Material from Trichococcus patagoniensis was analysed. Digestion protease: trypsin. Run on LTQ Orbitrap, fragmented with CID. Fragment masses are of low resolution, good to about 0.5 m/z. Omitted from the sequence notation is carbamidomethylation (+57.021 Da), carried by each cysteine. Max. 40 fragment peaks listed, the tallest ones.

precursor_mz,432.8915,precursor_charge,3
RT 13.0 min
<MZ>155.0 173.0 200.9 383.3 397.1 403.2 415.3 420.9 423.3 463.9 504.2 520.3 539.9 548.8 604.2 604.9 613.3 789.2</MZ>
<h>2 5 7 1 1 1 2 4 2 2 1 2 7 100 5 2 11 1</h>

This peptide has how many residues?
12 residues long.

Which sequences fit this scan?
  AEGIHGDLTQQK [0.99]

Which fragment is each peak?
mz,ion
173.0,a2
200.9,b2
463.9,y8++
539.9,y10-H2O++
548.8,y10++
604.2,y11-H2O++
613.3,y11++

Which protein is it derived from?
DEAD-box ATP-dependent RNA helicase CshA (cshA, A0A2T5IF61), residues 266 to 277.

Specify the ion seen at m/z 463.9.
mz=463.9; ion=y8++; description=the last 8 residues (HGDLTQQK), charge 2+

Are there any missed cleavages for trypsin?
None.

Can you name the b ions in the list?
b2.